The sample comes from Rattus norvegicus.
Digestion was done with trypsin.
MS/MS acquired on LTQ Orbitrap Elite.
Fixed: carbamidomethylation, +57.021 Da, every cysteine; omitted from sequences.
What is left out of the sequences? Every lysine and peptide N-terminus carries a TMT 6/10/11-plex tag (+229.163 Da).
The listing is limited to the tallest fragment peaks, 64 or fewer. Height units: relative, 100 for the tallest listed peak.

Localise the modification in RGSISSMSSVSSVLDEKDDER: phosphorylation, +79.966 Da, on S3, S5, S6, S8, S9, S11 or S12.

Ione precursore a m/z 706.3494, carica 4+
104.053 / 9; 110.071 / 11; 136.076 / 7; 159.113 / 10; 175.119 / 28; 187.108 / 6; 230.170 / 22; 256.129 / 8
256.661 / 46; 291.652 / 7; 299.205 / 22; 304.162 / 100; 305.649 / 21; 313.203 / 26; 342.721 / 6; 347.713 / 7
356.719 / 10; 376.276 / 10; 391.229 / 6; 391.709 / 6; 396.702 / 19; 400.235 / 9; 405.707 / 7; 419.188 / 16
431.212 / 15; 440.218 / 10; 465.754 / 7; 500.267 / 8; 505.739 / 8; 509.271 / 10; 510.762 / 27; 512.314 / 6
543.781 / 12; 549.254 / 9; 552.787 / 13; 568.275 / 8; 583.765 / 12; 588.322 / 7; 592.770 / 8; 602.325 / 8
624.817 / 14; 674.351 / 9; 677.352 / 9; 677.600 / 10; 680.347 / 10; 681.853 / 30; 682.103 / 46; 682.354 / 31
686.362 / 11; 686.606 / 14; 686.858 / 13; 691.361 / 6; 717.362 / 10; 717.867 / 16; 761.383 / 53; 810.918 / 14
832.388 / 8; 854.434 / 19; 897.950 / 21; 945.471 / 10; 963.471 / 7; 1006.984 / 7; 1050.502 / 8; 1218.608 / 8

The answer is S3, corresponding to RGS(+79.97)ISSMSSVSSVLDEKDDER. S3, not S5, is consistent with b3(2+) at 305.649 and y17(2+) at 1050.502. The site that agrees with b3(2+) at 305.649, y16(2+) at 1006.984 and y17(2+) at 1050.502 is S3 and not S6. ion(s): b3(2+) at 305.649, y14(2+) at 897.950 and y17(2+) at 1050.502 | fits: S3 | does not fit: S8.

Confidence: 99%
Fragment matches: 175.119 [y1]; 304.162 [y2]; 419.188 [y3]; 510.762 [y6(2+)]; 568.275 [y7(2+)]; 624.817 [y8(2+)]; 674.351 [y9(2+)]; 717.867 [y10(2+)]; 761.383 [y11(2+)]; 810.918 [y12(2+)]; 854.434 [y13(2+)]; 897.950 [y14(2+)]; 963.471 [y15(2+)]; 1006.984 [y16(2+)]; 1050.502 [y17(2+)]; 305.649 [b3(2+)]; 405.707 [b5(2+)]; 512.314 [b3-H3PO4]; 256.661 [b3-H3PO4(2+)]; 313.203 [b4-H3PO4(2+)]; 356.719 [b5-H3PO4(2+)]; 396.702 [b5-H2O(2+)]; 400.235 [b6-H3PO4(2+)]; 440.218 [b6-H2O(2+)]; 465.754 [b7-H3PO4(2+)]; 505.739 [b7-H2O(2+)]; 509.271 [b8-H3PO4(2+)]; 549.254 [b8-H2O(2+)]; 552.787 [b9-H3PO4(2+)]; 592.770 [b9-H2O(2+)]; 602.325 [b10-H3PO4(2+)]; 681.853 [parent-H3PO4(4+)]; 159.113 [int(SV-CO)]; 187.108 [int(SV)]; 588.322 [int(KDD)]; 717.362 [int(DEKD)]; 104.053 [immonium M]; 230.170 [cleaved tag]; 682.103 [parent-H3PO4(4+) 13C]; 682.354 [parent-H3PO4(4+) 13C2]